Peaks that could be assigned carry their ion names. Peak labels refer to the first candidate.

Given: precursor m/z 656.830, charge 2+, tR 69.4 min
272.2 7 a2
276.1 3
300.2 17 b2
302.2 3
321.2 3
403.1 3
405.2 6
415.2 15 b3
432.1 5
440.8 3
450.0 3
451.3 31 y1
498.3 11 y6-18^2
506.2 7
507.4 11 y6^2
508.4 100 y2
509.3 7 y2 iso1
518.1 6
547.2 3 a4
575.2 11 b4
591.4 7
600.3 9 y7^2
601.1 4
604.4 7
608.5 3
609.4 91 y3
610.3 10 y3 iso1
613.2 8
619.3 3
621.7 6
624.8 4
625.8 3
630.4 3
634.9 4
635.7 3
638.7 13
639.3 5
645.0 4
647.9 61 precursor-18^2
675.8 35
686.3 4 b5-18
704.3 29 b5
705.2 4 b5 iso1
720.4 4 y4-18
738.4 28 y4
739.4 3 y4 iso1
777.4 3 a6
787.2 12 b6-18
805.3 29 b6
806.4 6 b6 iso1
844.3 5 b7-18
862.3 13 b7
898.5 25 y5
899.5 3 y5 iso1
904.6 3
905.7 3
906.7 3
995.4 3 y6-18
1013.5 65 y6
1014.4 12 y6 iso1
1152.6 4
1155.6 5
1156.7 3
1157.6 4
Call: LWDC(cam)ETGK(tmtpro)
Match confidence: very high, 99%
Modifications: carbamidomethylation on C4 and a TMTpro tag on K8
Molecular formula: C51[13C]7H90N12[15N]2O18S
Monoisotopic mass: 1311.6454 Da
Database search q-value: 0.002
From protein: Eukaryotic translation initiation factor 3 subunit I (EIF3I, Q13347)
Organism: Homo sapiens
Residues the ladder does not order: none

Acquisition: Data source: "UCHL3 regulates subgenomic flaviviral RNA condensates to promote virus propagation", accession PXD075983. Biological source: Homo sapiens. Conditions of this sample: strain: HEK293; material: streptavidin pulldown of cell lysate; extract: biotinylated proteins (BASU proximity labelling, streptavidin enrichment); mixed conditions: ZIKV sfRNA-BoxB or control RNA motif, Zika virus or mock infection. The sample was digested using trypsin. Fragmentation was carried out by CID, with Q Exactive HF as the instrument. Expect fragment mass errors of up to 0.5 m/z.